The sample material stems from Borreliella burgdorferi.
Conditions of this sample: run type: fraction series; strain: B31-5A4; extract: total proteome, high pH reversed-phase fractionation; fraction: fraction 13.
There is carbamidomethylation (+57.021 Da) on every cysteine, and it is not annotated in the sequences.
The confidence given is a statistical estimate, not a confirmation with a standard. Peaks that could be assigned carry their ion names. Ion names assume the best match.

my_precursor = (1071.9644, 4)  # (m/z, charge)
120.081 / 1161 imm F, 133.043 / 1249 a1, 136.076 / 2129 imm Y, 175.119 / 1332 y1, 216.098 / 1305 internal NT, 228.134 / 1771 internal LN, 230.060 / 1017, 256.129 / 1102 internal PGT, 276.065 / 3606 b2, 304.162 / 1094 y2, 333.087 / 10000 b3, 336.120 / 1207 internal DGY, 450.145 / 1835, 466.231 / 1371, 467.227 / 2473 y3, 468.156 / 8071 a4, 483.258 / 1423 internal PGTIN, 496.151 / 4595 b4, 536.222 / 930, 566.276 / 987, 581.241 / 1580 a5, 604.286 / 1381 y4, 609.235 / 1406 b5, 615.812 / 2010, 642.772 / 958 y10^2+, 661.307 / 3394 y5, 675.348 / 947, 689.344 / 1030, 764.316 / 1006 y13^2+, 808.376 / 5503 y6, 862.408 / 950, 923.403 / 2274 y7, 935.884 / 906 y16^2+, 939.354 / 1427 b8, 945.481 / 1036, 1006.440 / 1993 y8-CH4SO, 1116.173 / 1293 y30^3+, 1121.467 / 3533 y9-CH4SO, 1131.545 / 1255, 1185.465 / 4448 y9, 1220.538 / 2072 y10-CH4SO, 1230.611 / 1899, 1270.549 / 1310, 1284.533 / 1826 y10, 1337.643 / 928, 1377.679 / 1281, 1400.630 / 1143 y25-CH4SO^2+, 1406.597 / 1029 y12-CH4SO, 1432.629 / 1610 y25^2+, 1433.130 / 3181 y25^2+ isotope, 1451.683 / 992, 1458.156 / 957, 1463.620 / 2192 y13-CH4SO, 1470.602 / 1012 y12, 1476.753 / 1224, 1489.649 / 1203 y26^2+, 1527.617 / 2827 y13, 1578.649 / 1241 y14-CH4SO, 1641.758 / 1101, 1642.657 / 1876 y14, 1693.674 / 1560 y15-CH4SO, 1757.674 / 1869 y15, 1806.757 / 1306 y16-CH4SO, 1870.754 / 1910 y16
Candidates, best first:
1. CDGYLNTDPGTINPVEHGEVFVLDDGGEVDM(ox)DFGHYER, probability 0.99
Mods: oxidation on M31 | Molecular formula: C184H266N48O67S2 | Error: -0.9 ppm | Neutral mass: 4283.828 Da